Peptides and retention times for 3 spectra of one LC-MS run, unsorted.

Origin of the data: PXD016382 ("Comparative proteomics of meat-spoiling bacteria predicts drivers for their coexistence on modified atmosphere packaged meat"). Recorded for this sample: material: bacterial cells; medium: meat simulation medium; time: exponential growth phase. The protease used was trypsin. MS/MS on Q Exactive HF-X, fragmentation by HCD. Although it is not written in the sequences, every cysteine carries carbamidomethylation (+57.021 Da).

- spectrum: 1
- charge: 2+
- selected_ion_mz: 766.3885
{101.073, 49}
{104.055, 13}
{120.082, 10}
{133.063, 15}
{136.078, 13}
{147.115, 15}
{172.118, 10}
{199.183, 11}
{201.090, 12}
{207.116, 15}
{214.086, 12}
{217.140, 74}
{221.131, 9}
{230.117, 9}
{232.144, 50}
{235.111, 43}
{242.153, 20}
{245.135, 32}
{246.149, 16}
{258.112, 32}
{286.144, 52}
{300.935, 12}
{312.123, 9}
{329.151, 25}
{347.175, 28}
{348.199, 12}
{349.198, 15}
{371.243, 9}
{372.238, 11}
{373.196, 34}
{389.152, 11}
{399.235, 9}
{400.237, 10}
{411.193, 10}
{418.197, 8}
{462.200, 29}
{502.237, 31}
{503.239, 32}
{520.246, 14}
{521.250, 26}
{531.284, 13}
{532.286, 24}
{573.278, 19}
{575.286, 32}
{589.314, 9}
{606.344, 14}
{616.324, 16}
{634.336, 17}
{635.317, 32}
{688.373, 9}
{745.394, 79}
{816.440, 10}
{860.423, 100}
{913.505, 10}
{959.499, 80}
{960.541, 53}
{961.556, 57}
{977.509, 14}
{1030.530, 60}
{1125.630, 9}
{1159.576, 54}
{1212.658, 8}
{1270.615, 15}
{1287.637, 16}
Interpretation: MLQEAVDGLIDN[+0.9840]GR
Posterior probability: 99%
Ions assigned: 101.073 = immonium Q; 104.055 = immonium M; 201.090 = int(EA); 217.140 = a2; 230.117 = int(QE-CO); 232.144 = y2; 242.153 = int(LQ); 245.135 = b2; 258.112 = int(QE); 286.144 = int(AVD); 329.151 = int(QEA); 347.175 = y3; 373.196 = b3; 462.200 = y4; 502.237 = b4; 573.278 = b5; 575.286 = y5; 635.317 = y12-H2O 2+; 688.373 = y6; 745.394 = y7; 860.423 = y8; 959.499 = y9; 1030.530 = y10; 1159.576 = y11; 1270.615 = y12-NH3; 1287.637 = y12
Eluted at 52.8 min

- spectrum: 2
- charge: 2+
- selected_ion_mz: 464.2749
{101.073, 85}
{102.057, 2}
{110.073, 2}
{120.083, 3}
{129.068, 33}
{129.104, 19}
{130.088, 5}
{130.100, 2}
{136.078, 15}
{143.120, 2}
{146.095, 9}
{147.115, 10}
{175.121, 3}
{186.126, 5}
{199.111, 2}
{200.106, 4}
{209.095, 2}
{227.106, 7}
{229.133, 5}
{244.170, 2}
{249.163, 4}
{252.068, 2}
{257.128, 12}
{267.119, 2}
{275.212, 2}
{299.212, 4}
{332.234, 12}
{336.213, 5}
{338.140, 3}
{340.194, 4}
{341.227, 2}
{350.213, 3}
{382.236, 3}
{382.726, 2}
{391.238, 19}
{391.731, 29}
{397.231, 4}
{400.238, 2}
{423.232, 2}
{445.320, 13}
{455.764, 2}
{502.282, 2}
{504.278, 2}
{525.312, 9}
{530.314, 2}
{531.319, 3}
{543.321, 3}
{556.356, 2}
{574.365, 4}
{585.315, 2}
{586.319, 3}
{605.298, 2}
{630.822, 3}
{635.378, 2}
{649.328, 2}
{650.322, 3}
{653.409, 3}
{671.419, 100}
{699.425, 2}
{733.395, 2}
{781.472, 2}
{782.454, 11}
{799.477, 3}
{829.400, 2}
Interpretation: GAQPEIGKK
Posterior probability: 99%
Ions assigned: 101.073 = a2; 102.057 = immonium E; 129.068 = b2; 129.104 = y1-H2O; 130.088 = y1-NH3; 147.115 = y1; 186.126 = int(GK); 199.111 = int(PE-CO); 200.106 = int(AQ); 209.095 = int(PE-H2O); 227.106 = int(PE); 229.133 = a3; 257.128 = b3; 275.212 = y2; 299.212 = int(IGK); 332.234 = y3; 336.213 = y6 2+; 340.194 = int(PEI); 391.238 = y7-H2O 2+; 391.731 = y7-NH3 2+; 445.320 = y4; 455.764 = parent-NH3 2+; 525.312 = int(PEIGK); 556.356 = y5-H2O; 574.365 = y5; 653.409 = y6-H2O; 671.419 = y6; 781.472 = y7-H2O; 782.454 = y7-NH3; 799.477 = y7
Eluted at 29.7 min

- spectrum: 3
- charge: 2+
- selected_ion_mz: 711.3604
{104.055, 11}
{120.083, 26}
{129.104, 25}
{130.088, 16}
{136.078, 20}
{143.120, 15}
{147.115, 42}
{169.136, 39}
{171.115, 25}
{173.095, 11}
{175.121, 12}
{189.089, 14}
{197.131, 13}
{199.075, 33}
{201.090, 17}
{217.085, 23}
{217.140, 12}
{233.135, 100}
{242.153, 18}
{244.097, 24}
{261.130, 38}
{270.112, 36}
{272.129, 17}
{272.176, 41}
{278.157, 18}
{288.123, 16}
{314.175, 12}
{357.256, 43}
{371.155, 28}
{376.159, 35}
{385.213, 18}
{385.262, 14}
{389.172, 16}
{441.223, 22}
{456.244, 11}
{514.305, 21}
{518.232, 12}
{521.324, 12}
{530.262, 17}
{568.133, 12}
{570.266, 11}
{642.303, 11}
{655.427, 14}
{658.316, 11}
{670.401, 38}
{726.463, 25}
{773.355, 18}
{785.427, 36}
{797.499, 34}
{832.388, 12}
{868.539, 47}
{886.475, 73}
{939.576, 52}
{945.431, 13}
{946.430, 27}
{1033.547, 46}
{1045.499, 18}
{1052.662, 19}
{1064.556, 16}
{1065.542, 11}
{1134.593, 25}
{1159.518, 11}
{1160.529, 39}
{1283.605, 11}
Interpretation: DTATFTN[+0.9840]GVEIPR
Posterior probability: 99%
Ions assigned: 120.083 = immonium F; 175.121 = y1; 189.089 = a2; 199.075 = b2-H2O; 217.085 = b2; 270.112 = b3-H2O; 272.129 = int(N[+0.9840]GV); 272.176 = y2; 288.123 = b3; 385.262 = y3; 389.172 = b4; 514.305 = y4; 518.232 = b5-H2O; 670.401 = y6; 785.427 = y7; 886.475 = y8; 1033.547 = y9; 1134.593 = y10
Eluted at 48.5 min